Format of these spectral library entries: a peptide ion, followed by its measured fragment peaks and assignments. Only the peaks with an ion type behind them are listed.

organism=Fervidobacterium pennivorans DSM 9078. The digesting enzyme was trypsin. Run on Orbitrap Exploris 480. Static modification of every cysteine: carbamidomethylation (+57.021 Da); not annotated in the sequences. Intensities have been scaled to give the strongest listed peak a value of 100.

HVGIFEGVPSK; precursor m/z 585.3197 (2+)
120.081 | 100 immonium F / 129.102 | 42 y1-H2O /
130.086 | 12 y1-NH3 / 147.113 | 21 y1 /
209.140 | 30 a2 / 234.145 | 10 y2 /
237.135 | 19 b2 / 286.140 | 4 int. EGV /
313.190 | 4 y3-H2O / 331.198 | 36 y3 /
383.190 | 5 int. EGVP / 407.243 | 3 b4 /
740.372 | 10 b7 / 811.444 | 8 a8 /
839.441 | 10 b8 / 933.502 | 13 y9 /
1032.568 | 5 y10
Match confidence: 0.99

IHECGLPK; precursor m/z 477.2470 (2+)
129.102 | 39 y1-H2O / 130.086 | 7 y1-NH3 /
147.113 | 24 y1 / 223.156 | 16 a2 /
226.155 | 23 y2-H2O / 227.137 | 3 y2-NH3 /
239.113 | 3 int. HE-CO / 244.166 | 100 y2 /
249.099 | 2 int. HE-H2O / 251.150 | 40 b2 /
267.108 | 10 int. HE / 329.092 | 8 int. ECG-H2O /
331.146 | 3 int. CGL / 347.103 | 11 int. ECG /
380.192 | 9 b3 / 420.705 | 91 y7(2+) /
460.186 | 6 int. ECGL / 484.159 | 6 int. HECG /
569.250 | 18 a5 / 574.303 | 14 y5 /
597.244 | 50 b5 / 682.332 | 11 a6 /
685.336 | 5 y6-H2O / 703.343 | 40 y6 /
710.332 | 18 b6 / 840.406 | 7 y7
Match confidence: 0.99

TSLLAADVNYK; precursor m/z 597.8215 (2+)
129.102 | 33 y1-H2O / 130.086 | 9 y1-NH3 /
136.075 | 28 immonium Y / 143.081 | 8 int. AA /
147.113 | 18 y1 / 157.133 | 8 int. LA-CO /
161.092 | 25 a2 / 171.076 | 18 b2-H2O /
173.128 | 10 int. SL-CO / 185.128 | 8 int. LA /
189.087 | 41 b2 / 199.180 | 24 int. LL-CO /
201.123 | 11 int. SL / 214.118 | 5 int. VN /
215.102 | 4 int. DV / 227.175 | 12 int. LL /
250.118 | 8 int. NY-CO / 258.108 | 11 int. AAD /
278.113 | 8 int. NY / 284.160 | 78 b3-H2O /
302.171 | 27 b3 / 310.175 | 20 y2 /
357.176 | 6 int. AADV / 377.181 | 7 int. VNY /
400.180 | 5 int. ADVN / 407.193 | 9 y3-NH3 /
424.218 | 31 y3 / 523.288 | 22 y4 /
638.313 | 16 y5 / 709.350 | 43 y6 /
763.365 | 4 y7-NH3 / 780.388 | 100 y7 /
893.472 | 58 y8 / 1006.553 | 14 y9
Match confidence: 0.99

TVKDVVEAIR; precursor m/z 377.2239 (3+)
158.092 | 2 y1-NH3 / 173.128 | 100 a2 /
175.119 | 20 y1 / 183.113 | 2 b2-H2O /
201.123 | 18 b2 / 271.179 | 2 y2-NH3 /
288.204 | 3 y2 / 343.199 | 5 int. VKD /
359.240 | 9 y3 / 444.242 | 5 b4 /
470.270 | 5 y4-H2O / 471.261 | 2 y4-NH3 /
488.282 | 17 y4 / 543.312 | 5 b5 /
686.425 | 2 y6
Match confidence: 0.99

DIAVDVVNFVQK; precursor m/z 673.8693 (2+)
120.081 | 21 immonium F / 129.102 | 24 y1-H2O /
130.086 | 7 y1-NH3 / 143.118 | 17 int. AV-CO /
147.113 | 11 y1 / 171.113 | 13 int. AV /
187.108 | 4 int. VD-CO / 201.123 | 100 a2 /
215.103 | 7 int. VD / 229.118 | 74 b2 /
257.160 | 6 y2-H2O / 258.144 | 9 y2-NH3 /
262.119 | 4 int. NF / 275.172 | 9 y2 /
286.140 | 14 int. AVD / 300.155 | 48 b3 /
314.170 | 4 int. VDV / 361.187 | 10 int. VNF /
374.240 | 11 y3 / 385.208 | 4 int. AVDV /
399.224 | 4 b4 / 514.250 | 4 b5 /
521.307 | 8 y4 / 635.352 | 15 y5 /
734.419 | 20 y6 / 833.486 | 10 y7 /
931.480 | 4 y8-NH3 / 948.514 | 43 y8 /
1047.583 | 13 y9 / 1118.616 | 16 y10
Match confidence: 0.99